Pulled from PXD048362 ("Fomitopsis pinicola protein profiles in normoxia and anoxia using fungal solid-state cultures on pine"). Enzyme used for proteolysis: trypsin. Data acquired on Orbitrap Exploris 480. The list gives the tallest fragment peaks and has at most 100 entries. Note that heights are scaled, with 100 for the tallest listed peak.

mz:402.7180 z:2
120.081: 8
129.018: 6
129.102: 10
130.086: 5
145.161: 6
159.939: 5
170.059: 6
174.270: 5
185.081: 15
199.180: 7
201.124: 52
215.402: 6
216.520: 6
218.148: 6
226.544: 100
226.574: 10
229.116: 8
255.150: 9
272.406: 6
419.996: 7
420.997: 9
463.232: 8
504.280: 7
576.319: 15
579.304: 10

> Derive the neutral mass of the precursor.
With 1.00728 as the proton mass, (m/z − 1.00728) × 2 = 803.421 Da.

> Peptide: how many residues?
Residue count: 7.

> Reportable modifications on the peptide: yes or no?
No modifications to list.

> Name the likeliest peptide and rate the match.
DLINMAK
Conf.: fairly high

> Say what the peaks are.
201.12: a2, 576.32: y5, 129.10: y1-H2O, 463.23: y4, 229.12: b2, 218.15: y2, 130.09: y1-NH3